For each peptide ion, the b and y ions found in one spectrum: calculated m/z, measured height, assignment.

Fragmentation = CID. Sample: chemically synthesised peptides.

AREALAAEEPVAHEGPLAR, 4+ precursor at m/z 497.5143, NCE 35
175.119 / 6 [y1]
180.124 / 2 [y3++]
228.146 / 20 [b2]
228.650 / 20 [y4++]
246.156 / 5 [y2]
257.161 / 30 [y5++]
260.477 / 4 [y7+++]
271.158 / 7 [b5++]
284.156 / 20 [y8+++]
306.677 / 76 [b6++]
317.179 / 4 [y9+++]
342.195 / 177 [b7++]
349.530 / 238 [y10+++]
357.188 / 14 [b3]
359.240 / 8 [y3]
390.212 / 10 [y7++]
392.544 / 74 [y11+++]
406.717 / 210 [b8++]
428.225 / 33 [b4]
435.558 / 107 [y12+++]
449.233 / 7 [b13+++]
456.293 / 21 [y4]
459.237 / 323 [y13+++]
471.238 / 555 [b9++]
475.264 / 65 [y9++]
482.916 / 271 [y14+++]
492.248 / 50 [b14+++]
513.314 / 8 [y5]
519.764 / 29 [b10++]
520.611 / 20 [y15+++]
523.791 / 999 [y10++]
541.309 / 138 [b5]
544.290 / 5 [y16+++]
581.300 / 11 [b17+++]
587.304 / 11 [y17+++]
588.312 / 395 [y11++]
604.817 / 53 [b12++]
604.979 / 53 [b18+++]
612.346 / 207 [b6]
639.338 / 16 [y18+++]
642.357 / 10 [y6]
652.833 / 492 [y12++]
673.347 / 14 [b13++]
683.383 / 93 [b7]
688.352 / 222 [y13++]
723.870 / 52 [y14++]
766.379 / 12 [b15++]
779.416 / 6 [y7]
780.412 / 1 [y15++]
812.426 / 32 [b8]
814.905 / 7 [b16++]
815.931 / 6 [y16++]
850.453 / 2 [y8]
871.447 / 1 [b17++]
880.452 / 5 [y17++]
941.469 / 35 [b9]
958.503 / 1 [y18++]

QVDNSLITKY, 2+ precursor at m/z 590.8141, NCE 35
182.081 / 330 [y1]
228.134 / 90 [b2]
310.176 / 405 [y2]
319.200 / 2 [y5++]
343.161 / 98 [b3]
362.716 / 4 [y6++]
411.224 / 999 [y3]
419.737 / 6 [y7++]
457.204 / 43 [b4]
477.251 / 64 [y8++]
500.277 / 385 [b9++]
524.308 / 652 [y4]
544.236 / 54 [b5]
637.392 / 163 [y5]
657.320 / 97 [b6]
724.424 / 175 [y6]
770.404 / 229 [b7]
838.467 / 130 [y7]
871.452 / 265 [b8]
953.494 / 492 [y8]
999.547 / 100 [b9]
1052.562 / 20 [y9]

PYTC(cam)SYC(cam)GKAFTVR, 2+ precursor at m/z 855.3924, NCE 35
261.123 / 38 [b2]
274.187 / 19 [y2]
362.171 / 70 [b3]
375.235 / 94 [y3]
469.747 / 9 [y8++]
522.202 / 224 [b4]
522.303 / 224 [y4]
551.279 / 21 [y9++]
559.226 / 3 [b9++]
593.341 / 394 [y5]
594.744 / 115 [b10++]
594.795 / 115 [y10++]
609.234 / 25 [b5]
668.278 / 3 [b11++]
674.810 / 161 [y11++]
721.436 / 87 [y6]
725.334 / 999 [y12++]
768.336 / 17 [b13++]
772.297 / 47 [b6]
778.457 / 351 [y7]
806.866 / 377 [y13++]
932.328 / 31 [b7]
938.488 / 481 [y8]
989.349 / 9 [b8]
1101.551 / 300 [y9]
1117.444 / 154 [b9]
1188.481 / 455 [b10]
1188.583 / 455 [y10]
1335.550 / 83 [b11]
1348.614 / 211 [y11]
1436.597 / 30 [b12]
1449.661 / 185 [y12]
1535.666 / 72 [b13]
1612.725 / 15 [y13]

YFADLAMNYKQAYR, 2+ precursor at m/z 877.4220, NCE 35
311.139 / 100 [b2]
338.182 / 62 [y2]
382.176 / 39 [b3]
409.219 / 157 [y3]
471.743 / 8 [y7++]
497.203 / 143 [b4]
537.263 / 381 [y8++]
537.278 / 381 [y4]
572.782 / 76 [y9++]
609.287 / 6 [b10++]
610.287 / 83 [b5]
629.324 / 430 [y10++]
665.373 / 332 [y5]
673.316 / 6 [b11++]
681.324 / 124 [b6]
686.838 / 198 [y11++]
722.356 / 485 [y12++]
790.366 / 9 [b13++]
795.890 / 175 [y13++]
812.365 / 83 [b7]
828.436 / 321 [y6]
926.408 / 79 [b8]
942.479 / 635 [y7]
1073.520 / 979 [y8]
1089.471 / 84 [b9]
1144.557 / 999 [y9]
1217.566 / 43 [b10]
1257.641 / 247 [y10]
1345.625 / 87 [b11]
1372.668 / 132 [y11]
1416.662 / 70 [b12]
1443.705 / 141 [y12]
1579.725 / 77 [b13]
1590.773 / 5 [y13]

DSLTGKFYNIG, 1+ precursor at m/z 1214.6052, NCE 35
417.198 / 33 [b4]
466.230 / 1 [y4]
474.219 / 21 [b5]
602.314 / 93 [b6]
613.298 / 5 [y5]
741.393 / 47 [y6]
749.383 / 293 [b7]
798.414 / 115 [y7]
899.462 / 103 [y8]
912.446 / 375 [b8]
1012.546 / 61 [y9]
1026.489 / 230 [b9]
1099.578 / 485 [y10]
1139.573 / 999 [b10]

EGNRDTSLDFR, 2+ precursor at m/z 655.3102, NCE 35
187.071 / 1 [b2]
286.625 / 1 [b5++]
301.114 / 1 [b3]
319.169 / 1 [y5++]
322.187 / 867 [y2]
337.149 / 1 [b6++]
427.206 / 1 [y7++]
437.207 / 17 [b8++]
437.214 / 17 [y3]
457.215 / 14 [b4]
494.720 / 3 [b9++]
505.257 / 3 [y8++]
550.298 / 5 [y4]
562.278 / 4 [y9++]
568.254 / 1 [b10++]
572.242 / 53 [b5]
590.789 / 182 [y10++]
637.330 / 75 [y5]
673.290 / 3 [b6]
738.378 / 60 [y6]
760.322 / 3 [b7]
853.405 / 20 [y7]
873.406 / 13 [b8]
988.433 / 999 [b9]
1009.506 / 1 [y8]
1123.549 / 1 [y9]
1135.501 / 17 [b10]
1180.571 / 1 [y10]

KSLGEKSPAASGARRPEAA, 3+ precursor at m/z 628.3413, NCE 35
193.624 / 1 [b4++]
216.134 / 11 [b2]
258.145 / 26 [b5++]
272.148 / 7 [y5++]
290.135 / 9 [y3]
322.192 / 5 [b6++]
329.218 / 33 [b3]
350.198 / 10 [y6++]
386.240 / 29 [b4]
387.187 / 54 [y4]
414.228 / 21 [y8++]
414.235 / 21 [b8++]
449.753 / 50 [b9++]
485.272 / 56 [b10++]
493.262 / 52 [y10++]
515.282 / 85 [b5]
528.781 / 68 [y11++]
528.788 / 68 [b11++]
543.289 / 69 [y5]
577.307 / 115 [y12++]
620.823 / 313 [y13++]
643.377 / 72 [b6]
670.868 / 55 [b14++]
684.871 / 509 [y14++]
699.390 / 37 [y6]
730.409 / 74 [b7]
749.392 / 185 [y15++]
770.427 / 32 [y7]
777.903 / 844 [y16++]
797.445 / 78 [b16++]
827.448 / 32 [y8]
827.462 / 32 [b8]
834.445 / 755 [y17++]
877.961 / 999 [y18++]
897.484 / 113 [b18++]
898.499 / 90 [b9]
914.480 / 11 [y9]
969.536 / 24 [b10]
985.517 / 10 [y10]
1056.554 / 14 [y11]
1056.568 / 14 [b11]
1113.590 / 4 [b12]
1153.607 / 6 [y12]
1240.639 / 3 [y13]
1340.728 / 1 [b14]